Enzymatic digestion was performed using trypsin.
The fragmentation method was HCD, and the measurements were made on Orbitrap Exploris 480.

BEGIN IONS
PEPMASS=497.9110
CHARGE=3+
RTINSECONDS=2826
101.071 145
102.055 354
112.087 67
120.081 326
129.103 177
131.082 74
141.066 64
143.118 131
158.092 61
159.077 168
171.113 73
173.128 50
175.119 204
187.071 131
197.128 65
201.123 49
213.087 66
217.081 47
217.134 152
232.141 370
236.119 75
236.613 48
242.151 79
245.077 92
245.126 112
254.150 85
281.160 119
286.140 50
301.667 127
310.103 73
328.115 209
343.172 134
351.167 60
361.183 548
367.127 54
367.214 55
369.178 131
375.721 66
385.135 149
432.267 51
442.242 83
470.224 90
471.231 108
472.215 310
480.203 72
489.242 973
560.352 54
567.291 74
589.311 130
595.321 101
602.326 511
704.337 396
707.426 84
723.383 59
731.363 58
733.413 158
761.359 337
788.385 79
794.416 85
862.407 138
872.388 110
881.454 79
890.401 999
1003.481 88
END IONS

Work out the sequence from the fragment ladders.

Precursor at m/z 497.9110 and 3+, hence neutral mass 1490.711 Da.

y ions in order from the C-terminus, measured from water plus a proton (19.018):
y1 175.119: +156.101 = R
y2 232.141: +57.022 = G
y3 361.183: +129.042 = E
y4 489.242: +128.059 = Q
y5 602.326: +113.084 = L/I
y6 731.363: +129.037 = E
y7 788.385: +57.022 = G
Whole peptide (MH+) minus the last y ion: 703.33 = a stretch that the mass alone does not identify

Starting from a proton (1.007), the b series reads from the N-terminus:
b ion 187.071: +186.064 = a gap, perhaps W, or A + D, or E + G
b ion 343.172: +156.101 = R
b ion 442.242: +99.070 = V
b ion 589.311: +147.069 = F
b ion 704.337: +115.026 = D
b ion 761.359: +57.022 = G
b ion 890.401: +129.042 = E
b ion 1003.481: +113.080 = L/I

So far the sequence reads [gap 186.064]RVFDGELQEGR, with masses in place of the unread parts. L stands for leucine or isoleucine, which have the same mass.

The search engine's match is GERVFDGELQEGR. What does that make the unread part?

GE accounts for the 186.064 gap (calc. 186.064).
The whole peptide comes to 1490.711 Da, against 1490.711 measured.

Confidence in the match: secure
Peak identities: 101.07 Q immonium; 102.06 E immonium; 112.09 R-NH3 immonium; 120.08 F immonium; 158.09 y1-NH3; 159.08 a2; 175.12 y1; 187.07 b2; 232.14 y2; 236.12 y4-H2O++; 236.61 y4-NH3++; 242.15 int LQ; 245.13 y4++; 301.67 y5++; 343.17 b3; 361.18 y3; 442.24 b4; 471.23 y4-H2O; 472.22 y4-NH3; 489.24 y4; 589.31 b5; 602.33 y5; 704.34 b6; 731.36 y6; 761.36 b7; 788.39 y7; 862.41 a8; 872.39 b8-H2O; 890.40 b8; 1003.48 b9